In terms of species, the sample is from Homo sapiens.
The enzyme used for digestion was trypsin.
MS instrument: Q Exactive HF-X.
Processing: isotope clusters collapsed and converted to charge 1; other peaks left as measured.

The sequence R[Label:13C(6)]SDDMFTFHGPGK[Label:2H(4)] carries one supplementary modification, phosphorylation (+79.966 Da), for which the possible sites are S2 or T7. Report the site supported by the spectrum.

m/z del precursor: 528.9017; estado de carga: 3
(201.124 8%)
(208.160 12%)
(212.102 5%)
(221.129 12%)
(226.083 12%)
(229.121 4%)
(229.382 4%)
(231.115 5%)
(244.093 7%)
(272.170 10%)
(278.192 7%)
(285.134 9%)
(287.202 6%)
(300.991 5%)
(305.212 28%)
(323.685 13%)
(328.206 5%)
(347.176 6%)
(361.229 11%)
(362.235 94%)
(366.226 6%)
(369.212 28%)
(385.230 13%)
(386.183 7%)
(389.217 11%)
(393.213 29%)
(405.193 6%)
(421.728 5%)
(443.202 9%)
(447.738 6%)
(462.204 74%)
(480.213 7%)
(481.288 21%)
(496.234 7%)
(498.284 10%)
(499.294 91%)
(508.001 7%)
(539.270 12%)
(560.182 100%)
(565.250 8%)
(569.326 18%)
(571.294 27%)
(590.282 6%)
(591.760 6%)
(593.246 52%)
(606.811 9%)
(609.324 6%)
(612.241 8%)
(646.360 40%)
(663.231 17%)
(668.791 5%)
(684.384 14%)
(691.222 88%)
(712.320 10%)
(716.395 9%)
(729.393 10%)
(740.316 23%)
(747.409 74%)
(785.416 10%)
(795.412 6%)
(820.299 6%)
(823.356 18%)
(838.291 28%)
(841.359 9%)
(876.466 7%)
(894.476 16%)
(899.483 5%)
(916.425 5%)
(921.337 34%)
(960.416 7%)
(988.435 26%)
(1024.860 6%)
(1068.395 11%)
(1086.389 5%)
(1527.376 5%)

The modification must be on S2, not on T7, to fit b4 at 560.182, b5 at 691.222 and y7 at 747.409. Site assignment: S2 (R[Label:13C(6)]S[Phospho]DDMFTFHGPGK[Label:2H(4)]).

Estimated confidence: 0.99
Peak labels:
- 208.160: y2
- 212.102: int GPG
- 285.134: int FH
- 287.202: y3-H2O
- 305.212: y3
- 323.685: y6++
- 347.176: b3-H3PO4
- 362.235: y4
- 386.183: int TFH
- 443.202: int TFHG
- 447.738: y8++
- 462.204: b4-H3PO4
- 499.294: y5
- 560.182: b4
- 591.760: b10-H3PO4++
- 593.246: b5-H3PO4
- 612.241: b9++
- 646.360: y6
- 663.231: a5
- 668.791: b12-H3PO4++
- 691.222: b5
- 729.393: y7-H2O
- 740.316: b6-H3PO4
- 747.409: y7
- 838.291: b6
- 841.359: b7-H3PO4
- 876.466: y8-H2O
- 894.476: y8
- 921.337: b7-H2O
- 988.435: b8-H3PO4
- 1068.395: b8-H2O